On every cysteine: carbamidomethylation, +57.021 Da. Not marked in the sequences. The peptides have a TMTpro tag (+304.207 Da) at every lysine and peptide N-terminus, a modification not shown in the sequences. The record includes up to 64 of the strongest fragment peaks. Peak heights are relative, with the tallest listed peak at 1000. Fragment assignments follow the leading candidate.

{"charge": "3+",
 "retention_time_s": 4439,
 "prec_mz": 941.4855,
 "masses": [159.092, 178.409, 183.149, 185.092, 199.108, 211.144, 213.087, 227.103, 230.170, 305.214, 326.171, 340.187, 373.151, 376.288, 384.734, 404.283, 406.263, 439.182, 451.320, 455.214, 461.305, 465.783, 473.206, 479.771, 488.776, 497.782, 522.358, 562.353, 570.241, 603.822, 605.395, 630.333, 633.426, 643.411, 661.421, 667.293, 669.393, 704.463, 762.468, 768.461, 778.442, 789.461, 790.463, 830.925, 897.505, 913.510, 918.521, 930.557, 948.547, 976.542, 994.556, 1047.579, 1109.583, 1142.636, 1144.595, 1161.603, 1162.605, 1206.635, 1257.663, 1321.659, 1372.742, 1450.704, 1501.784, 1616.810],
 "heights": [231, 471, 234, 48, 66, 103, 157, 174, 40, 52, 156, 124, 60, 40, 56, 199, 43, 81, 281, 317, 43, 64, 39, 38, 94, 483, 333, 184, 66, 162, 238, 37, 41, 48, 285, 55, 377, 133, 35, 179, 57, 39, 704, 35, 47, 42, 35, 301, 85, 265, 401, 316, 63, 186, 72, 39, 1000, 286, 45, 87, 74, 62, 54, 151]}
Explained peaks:
* 451.320 = y1 +K
* 522.358 = y2 +A
* 669.393 = y3 +M(ox)
* 768.461 = y4 +V
* 384.734 = y4^2
* 897.505 = y5 +E
* 994.556 = y6 +P
* 497.782 = y6^2
* 1109.583 = y7 +D
* 1206.635 = y8 +P
* 603.822 = y8^2
* 1321.659 = y9 +D
* 1450.704 = y10 +E
* 830.925 = y12^2 +PI
* 404.283 = b1 +V
* 461.305 = b2 +G
* 562.353 = b3 +T
* 661.421 = b4 +V
* 790.463 = b5 +E
* 976.542 = b6 +W
* 1047.579 = b7 +A
* 1162.605 = b8 +D
* 1372.742 = b10 +PI
* 1501.784 = b11 +E
* 1616.810 = b12 +D
* 605.395 = y3-CH4SO
* 704.463 = y4-CH4SO
* 930.557 = y6-CH4SO
* 465.783 = y6-CH4SO^2
* 488.776 = y6-H2O^2
* 1142.636 = y8-CH4SO
* 1257.663 = y9-CH4SO
* 643.411 = b4-H2O
* 1144.595 = b8-H2O
* 376.288 = a1
* 633.426 = a4
* 762.468 = a5
* 948.547 = a6
* 183.149 = internal PI-CO
* 185.092 = internal DP-CO
* 199.108 = internal PE-CO
* 211.144 = internal PI
* 213.087 = internal DP
* 227.103 = internal PE
* 326.171 = internal DPI
* 340.187 = internal PIE
* 373.151 = internal WAD
* 439.182 = internal PDPE
* 455.214 = internal DPIE
* 473.206 = internal PEVM(ox)
* 667.293 = internal PIEDPD
* 159.092 = imm(W)
* 305.214 = intact tag
Likeliest peptide: VGTVEWADPIEDPDPEVM(ox)AK
Confidence in the match: 0.99
Runners-up: nothing close
PTMs: oxidation on M18 | Elemental formula: C113[13C]14H198N24[15N]4O41S | Intensity explained: 91% | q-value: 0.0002 | Species: Homo sapiens | Precursor neutral mass: 2821.435 Da | Cleavage: one end was not made by the enzyme

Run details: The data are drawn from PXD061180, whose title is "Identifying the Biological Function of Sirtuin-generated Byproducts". The origin of the sample is Homo sapiens. Conditions of this sample: strain: HCT116; material: cell lysate; extract: soluble fraction after 48-58 °C heat gradient; multiplexed treatments: water control, O-acetyl-ADP-ribose, ADP-ribose, nicotinamide, NAD, AMP (1 mM each). Digestion was done with trypsin. Run on Orbitrap Fusion Lumos, fragmented with HCD.